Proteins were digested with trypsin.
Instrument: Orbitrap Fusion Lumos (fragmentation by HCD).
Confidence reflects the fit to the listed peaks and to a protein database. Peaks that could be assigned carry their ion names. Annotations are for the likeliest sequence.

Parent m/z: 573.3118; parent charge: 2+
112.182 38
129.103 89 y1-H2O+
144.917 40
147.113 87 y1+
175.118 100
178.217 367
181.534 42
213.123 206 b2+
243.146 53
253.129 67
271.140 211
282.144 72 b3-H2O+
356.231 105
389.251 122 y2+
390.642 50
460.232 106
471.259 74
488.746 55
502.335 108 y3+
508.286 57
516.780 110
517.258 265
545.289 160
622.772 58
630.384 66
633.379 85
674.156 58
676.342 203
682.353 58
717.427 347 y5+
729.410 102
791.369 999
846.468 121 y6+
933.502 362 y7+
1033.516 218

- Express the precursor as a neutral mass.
  Mass (neutral) 1144.609 Da, computed as (m/z − 1.00728) × 2.

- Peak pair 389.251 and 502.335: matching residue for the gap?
  Gap of 113.084 observed, consistent with residue mass 113.084 for leucine or isoleucine (L/I).

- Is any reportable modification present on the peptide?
  Yes, modified as follows: acetylation on the N-terminus and a diglycine remnant of ubiquitin on K8.

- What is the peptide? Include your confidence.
  [Acetyl]-AVSESQLK[GG]K (prob. 99%)

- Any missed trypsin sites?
  Missed sites: 0.

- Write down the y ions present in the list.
  y1, y2, y3, y5, y6 and y7.

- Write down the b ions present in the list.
  b2.

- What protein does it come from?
  Tumor susceptibility gene 101 protein (TSG101, Q99816), residues 2 to 10.